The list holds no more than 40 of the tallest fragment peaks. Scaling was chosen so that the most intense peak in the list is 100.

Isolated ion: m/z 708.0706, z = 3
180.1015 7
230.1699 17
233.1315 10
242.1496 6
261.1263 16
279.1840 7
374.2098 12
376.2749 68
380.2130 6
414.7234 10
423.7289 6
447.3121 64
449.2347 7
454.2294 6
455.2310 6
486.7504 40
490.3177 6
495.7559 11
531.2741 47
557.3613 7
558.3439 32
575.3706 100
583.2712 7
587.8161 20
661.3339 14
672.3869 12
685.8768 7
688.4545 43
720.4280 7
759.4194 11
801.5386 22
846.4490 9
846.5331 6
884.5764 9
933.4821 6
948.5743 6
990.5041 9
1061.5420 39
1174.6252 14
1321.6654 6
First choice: [TMT6plex]-SLQNSSSGALM[Oxidation]LIQAK[TMT6plex], probability 0.99
PTMs: a TMT 6/10/11-plex tag on the N-terminus, oxidation on M11 and a TMT 6/10/11-plex tag on K16 | Formula: C85[13C]8H162N22[15N]2O29S | Theoretical neutral mass: 2121.1869 Da | Error: +1.4 ppm | Share of listed intensity explained: 70% | From protein: Branched-chain amino acid ABC transporter substrate-binding protein (DQK91_04950, A0A6P1ZNW6) | Position in protein: 226-241 | Organism: Oceanidesulfovibrio marinus | Specificity: one end was not made by the enzyme
Assigned peaks:
- 575.3706: y3
- 376.2749: y1
- 447.3121: y2
- 688.4545: y4
- 1061.5420: b9
- 558.3439: b3
- 801.5386: y5
- 230.1699: whole tag
- 261.1263: LM[Oxidation] internal
- 1174.6252: b10
- 672.3869: b4
- 374.2098: LM[Oxidation]L internal
- 759.4194: b5
- 233.1315: LM[Oxidation]-CO internal
- 990.5041: b8
- 846.4490: b6
- 884.5764: y6-CH4SO
- 557.3613: y3-H2O
- 933.4821: b7
- 948.5743: y6
- 1321.6654: b11
- 242.1496: LQ internal

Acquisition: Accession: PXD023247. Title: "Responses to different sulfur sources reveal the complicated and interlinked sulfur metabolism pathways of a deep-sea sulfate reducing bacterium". The specimen is from Oceanidesulfovibrio marinus. The digesting enzyme was trypsin. Acquisition details: instrument Q Exactive Plus, fragmentation HCD.